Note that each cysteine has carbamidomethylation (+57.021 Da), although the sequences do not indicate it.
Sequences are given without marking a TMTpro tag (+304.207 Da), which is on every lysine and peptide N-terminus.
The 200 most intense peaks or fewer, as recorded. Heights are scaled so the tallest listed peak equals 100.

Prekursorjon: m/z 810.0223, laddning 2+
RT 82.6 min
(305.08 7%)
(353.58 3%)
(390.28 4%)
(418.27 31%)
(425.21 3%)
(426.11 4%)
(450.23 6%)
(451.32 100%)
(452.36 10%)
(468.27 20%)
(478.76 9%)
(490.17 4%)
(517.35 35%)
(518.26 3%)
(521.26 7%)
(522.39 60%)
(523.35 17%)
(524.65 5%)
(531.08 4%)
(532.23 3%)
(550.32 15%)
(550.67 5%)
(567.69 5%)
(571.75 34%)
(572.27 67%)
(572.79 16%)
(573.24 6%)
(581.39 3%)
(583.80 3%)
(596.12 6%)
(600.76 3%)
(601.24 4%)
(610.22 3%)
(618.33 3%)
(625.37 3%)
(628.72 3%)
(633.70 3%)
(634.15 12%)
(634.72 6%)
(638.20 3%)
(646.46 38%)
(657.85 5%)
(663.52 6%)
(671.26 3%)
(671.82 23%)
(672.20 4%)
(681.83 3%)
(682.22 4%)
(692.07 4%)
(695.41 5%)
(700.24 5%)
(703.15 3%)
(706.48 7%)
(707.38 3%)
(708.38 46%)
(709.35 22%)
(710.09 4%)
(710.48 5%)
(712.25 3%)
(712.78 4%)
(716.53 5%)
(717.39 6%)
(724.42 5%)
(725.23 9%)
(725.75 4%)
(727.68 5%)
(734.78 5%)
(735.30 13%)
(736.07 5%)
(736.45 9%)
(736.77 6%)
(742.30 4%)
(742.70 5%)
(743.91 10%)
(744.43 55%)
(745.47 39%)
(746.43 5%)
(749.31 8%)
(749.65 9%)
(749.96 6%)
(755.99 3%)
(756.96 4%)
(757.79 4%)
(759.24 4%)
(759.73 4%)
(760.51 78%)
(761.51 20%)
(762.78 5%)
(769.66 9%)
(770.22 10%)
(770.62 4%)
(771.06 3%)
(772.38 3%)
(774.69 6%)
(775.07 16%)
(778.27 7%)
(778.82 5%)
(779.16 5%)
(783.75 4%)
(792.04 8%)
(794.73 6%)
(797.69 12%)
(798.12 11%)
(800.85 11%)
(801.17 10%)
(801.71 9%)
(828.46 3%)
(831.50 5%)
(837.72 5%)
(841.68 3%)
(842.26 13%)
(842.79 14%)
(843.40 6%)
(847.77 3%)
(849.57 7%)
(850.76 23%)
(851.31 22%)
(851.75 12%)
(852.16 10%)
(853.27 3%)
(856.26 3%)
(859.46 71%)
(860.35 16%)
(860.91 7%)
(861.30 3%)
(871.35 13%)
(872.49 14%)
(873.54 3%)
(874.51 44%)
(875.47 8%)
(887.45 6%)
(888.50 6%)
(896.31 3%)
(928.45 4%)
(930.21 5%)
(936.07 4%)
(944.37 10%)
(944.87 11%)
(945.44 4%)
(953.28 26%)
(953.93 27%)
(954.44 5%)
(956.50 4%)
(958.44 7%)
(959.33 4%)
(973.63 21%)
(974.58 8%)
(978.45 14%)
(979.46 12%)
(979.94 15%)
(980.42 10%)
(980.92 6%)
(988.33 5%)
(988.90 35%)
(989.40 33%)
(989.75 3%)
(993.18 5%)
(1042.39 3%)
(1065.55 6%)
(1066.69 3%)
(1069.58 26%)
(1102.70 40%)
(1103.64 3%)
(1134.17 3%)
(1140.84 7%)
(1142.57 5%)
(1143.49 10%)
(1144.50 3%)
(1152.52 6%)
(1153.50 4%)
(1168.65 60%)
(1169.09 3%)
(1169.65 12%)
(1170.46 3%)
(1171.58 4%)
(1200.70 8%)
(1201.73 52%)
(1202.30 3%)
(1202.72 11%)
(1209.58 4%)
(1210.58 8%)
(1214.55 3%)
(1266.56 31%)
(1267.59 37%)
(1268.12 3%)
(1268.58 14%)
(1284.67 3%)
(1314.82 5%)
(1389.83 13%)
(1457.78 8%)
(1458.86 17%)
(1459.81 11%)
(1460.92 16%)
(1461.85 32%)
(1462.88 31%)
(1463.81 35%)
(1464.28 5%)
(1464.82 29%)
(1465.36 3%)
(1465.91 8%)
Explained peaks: [(451.32, "y1+ +K"), (550.32, "y2+ +V"), (663.52, "y3+ +L"), (760.51, "y4+ +P"), (874.51, "y5+ +N"), (973.63, "y6+ +V"), (1102.70, "y7+ +E"), (1201.73, "y8+ +V"), (418.27, "b1+ +L"), (517.35, "b2+ +V"), (646.46, "b3+ +E"), (859.46, "b5+ +VN"), (1069.58, "b7+ +PL"), (1168.65, "b8+ +V"), (390.28, "a1+"), (800.85, "precursor-H2O++"), (452.36, "y1+ iso1"), (518.26, "b2+ iso1"), (761.51, "y4+ iso1"), (860.35, "b5+ iso1"), (875.47, "y5+ iso1"), (974.58, "y6+ iso1"), (1103.64, "y7+ iso1")]
Possible sequences:
1) LVEVNPLVK, very high, 99%
Chemical formula: C63[13C]14H133N13[15N]4O19
Calculated monoisotopic mass: 1618.0315 Da
Matched intensity: 29%
Bonds covered: 8 of 8
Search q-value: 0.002
Protein: Succinate--CoA ligase [ADP-forming] subunit beta (sucC, A0A291QEH8)
Position in protein: 188-196
Precursor neutral mass: 1618.030 Da

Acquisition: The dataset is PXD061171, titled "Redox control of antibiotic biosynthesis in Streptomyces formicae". Organism: Streptomyces formicae. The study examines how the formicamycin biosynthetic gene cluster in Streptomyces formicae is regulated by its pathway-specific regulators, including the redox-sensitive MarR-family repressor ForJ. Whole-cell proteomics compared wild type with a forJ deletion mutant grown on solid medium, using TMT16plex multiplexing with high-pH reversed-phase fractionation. Protease: trypsin. Acquired on Orbitrap Eclipse with CID. Low-resolution MS/MS; allow 0.5 m/z on fragment masses.